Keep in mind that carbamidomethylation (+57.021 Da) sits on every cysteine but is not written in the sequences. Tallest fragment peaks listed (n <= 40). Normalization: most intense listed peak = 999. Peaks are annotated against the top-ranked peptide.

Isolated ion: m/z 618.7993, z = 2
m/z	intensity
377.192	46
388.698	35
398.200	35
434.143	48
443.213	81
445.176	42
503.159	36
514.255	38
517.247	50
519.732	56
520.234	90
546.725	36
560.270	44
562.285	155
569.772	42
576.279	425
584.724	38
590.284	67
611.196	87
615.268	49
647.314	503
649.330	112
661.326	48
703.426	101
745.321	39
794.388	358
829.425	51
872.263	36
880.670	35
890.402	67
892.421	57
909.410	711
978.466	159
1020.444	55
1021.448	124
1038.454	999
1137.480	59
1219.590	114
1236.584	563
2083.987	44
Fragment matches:
mz,ion
576.28,y5
647.31,y6
794.39,y7
909.41,y8
1038.45,y9
519.73,y9^2
443.21,b4
590.28,b5
661.33,b6
1020.44,y9-18
560.27,y10-18^2
1236.58,prec
Peptide: VVEDFAAENSR
Confidence: very high, 99%
Modified residues: none; Calculated monoisotopic mass: 1235.5782 Da; Precursor mass error: +4.7 ppm; Bonds covered: 5 of 10; Measured neutral mass: 1235.584 Da

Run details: The sample comes from Phytophthora nicotianae. Recorded for this sample: material: zoospore flagella membrane fraction; time: zoospore stage; medium: V8 liquid medium, then 2% water agar for 7 days, zoospores released in water; extract: membrane-enriched (Mem-PER), SDS-PAGE gel band in-gel tryptic digest. Proteolytic enzyme: trypsin. Analysis was carried out on timsTOF Pro.